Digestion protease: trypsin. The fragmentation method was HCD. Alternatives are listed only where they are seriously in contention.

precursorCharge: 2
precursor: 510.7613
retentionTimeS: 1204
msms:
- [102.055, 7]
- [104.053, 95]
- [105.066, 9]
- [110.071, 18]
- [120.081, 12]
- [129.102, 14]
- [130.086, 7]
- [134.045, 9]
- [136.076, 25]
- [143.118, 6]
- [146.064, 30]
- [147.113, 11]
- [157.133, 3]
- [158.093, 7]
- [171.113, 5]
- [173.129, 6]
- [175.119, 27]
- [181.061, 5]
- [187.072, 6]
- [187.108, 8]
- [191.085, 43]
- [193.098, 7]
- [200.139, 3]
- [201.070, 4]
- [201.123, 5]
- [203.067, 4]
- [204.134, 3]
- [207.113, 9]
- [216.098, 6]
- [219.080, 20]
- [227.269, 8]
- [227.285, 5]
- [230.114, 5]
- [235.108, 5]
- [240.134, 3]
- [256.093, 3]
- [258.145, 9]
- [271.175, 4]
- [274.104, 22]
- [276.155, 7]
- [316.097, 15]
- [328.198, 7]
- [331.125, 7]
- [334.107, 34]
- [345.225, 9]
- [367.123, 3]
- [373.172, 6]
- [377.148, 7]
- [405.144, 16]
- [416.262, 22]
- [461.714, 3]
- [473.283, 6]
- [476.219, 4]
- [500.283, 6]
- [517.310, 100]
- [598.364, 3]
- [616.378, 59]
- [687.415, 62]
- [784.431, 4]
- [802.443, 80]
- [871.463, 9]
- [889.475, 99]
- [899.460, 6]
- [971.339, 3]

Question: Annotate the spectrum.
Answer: 104.05 is M immonium | 143.12 is internal AV-CO | 158.09 is y1-NH3 | 171.11 is internal AV | 173.13 is internal VT-CO | 175.12 is y1 | 187.07 is internal DA | 191.09 is a2 | 201.07 is b2-H2O | 201.12 is internal VT | 203.07 is internal SD | 219.08 is b2 | 230.11 is internal TAG | 256.09 is internal SDA-H2O | 271.18 is y2-NH3 | 274.10 is internal SDA | 316.10 is b3-H2O | 328.20 is y3-NH3 | 334.11 is b3 | 345.23 is y3 | 373.17 is internal SDAV | 377.15 is a4 | 405.14 is b4 | 416.26 is y4 | 500.28 is y5-NH3 | 517.31 is y5 | 598.36 is y6-H2O | 616.38 is y6 | 687.42 is y7 | 784.43 is y8-H2O | 802.44 is y8 | 871.46 is y9-H2O | 889.48 is y9

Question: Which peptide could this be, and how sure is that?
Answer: MSDAVTAGLR [secure, 99%]